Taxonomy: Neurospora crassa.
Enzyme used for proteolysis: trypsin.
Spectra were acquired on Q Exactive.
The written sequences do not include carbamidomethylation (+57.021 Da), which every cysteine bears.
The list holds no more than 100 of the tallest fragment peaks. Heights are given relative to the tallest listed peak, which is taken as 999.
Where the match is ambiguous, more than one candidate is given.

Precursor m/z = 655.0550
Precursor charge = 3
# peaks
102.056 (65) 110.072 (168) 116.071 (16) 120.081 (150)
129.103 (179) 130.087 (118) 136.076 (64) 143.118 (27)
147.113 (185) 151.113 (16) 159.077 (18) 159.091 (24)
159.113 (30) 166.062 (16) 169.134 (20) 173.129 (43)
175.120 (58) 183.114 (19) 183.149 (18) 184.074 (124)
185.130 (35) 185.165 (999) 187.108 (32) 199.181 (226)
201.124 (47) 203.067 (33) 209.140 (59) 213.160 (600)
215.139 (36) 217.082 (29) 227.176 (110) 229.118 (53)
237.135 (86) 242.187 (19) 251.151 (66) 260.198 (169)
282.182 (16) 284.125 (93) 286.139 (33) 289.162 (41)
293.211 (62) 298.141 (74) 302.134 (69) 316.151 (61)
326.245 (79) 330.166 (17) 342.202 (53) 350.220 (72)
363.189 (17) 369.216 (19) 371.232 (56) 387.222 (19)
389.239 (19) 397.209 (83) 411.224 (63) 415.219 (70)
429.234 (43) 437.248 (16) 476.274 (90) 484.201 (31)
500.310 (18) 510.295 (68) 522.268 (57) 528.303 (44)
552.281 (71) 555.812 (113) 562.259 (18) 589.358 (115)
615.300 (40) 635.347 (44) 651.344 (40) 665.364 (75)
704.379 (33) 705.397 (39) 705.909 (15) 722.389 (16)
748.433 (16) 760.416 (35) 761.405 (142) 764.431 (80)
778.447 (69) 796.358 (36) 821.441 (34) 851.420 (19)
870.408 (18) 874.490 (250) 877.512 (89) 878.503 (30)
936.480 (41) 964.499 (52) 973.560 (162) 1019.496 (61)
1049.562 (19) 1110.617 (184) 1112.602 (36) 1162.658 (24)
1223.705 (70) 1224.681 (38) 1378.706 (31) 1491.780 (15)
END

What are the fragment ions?
y1 +K 147.11 | y2 +I 260.20 | y3 +E 389.24 | y4 +S 476.27 | y5 +I 589.36 | y6 +D 704.38 | y7 +G 761.41 | y8 +L 874.49 | y9 +V 973.56 | y10 +H 1110.62 | y10 2+ 555.81 | y11 +I 1223.71 | y13 2+ +SV 705.40 | b2 +LV 213.16 | b3 +I 326.25 | y1-H2O 129.10 | y1-NH3 130.09 | y2-H2O 242.19 | y3-H2O 371.23 | y8-NH3 2+ 429.23 | a2 185.17 | internal-SV-CO 159.11 | internal-IS-CO 173.13 | internal-IS-H2O 183.11 | internal-SV 187.11 | internal-II-CO 199.18 | internal-IS 201.12 | internal-DS 203.07 | internal-HV-CO 209.14 | internal-SE 217.08 | internal-II 227.18 | internal-ID 229.12 | internal-HV 237.14 | internal-IH 251.15 | internal-DSV-H2O 284.13 | internal-LGD 286.14 | internal-IDS-H2O 298.14 | internal-DSV 302.13 | internal-IDS 316.15 | internal-ISE 330.17 | internal-IID 342.20 | internal-VIH 350.22 | internal-IDSV 415.22 | internal-SVIH 437.25 | Imm-E 102.06 | Imm-H 110.07

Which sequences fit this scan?
LVIIDSVIHVLGDISEIK (99%)

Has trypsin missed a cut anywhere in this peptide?
Missed sites: 0.

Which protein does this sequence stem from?
Uncharacterized protein (NCU00995, Q7SD29), residues 85 to 102.

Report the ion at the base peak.
The peak at m/z 185.165 is the ion a2, which here means the first 2 residues (LV), charge 1+, minus CO.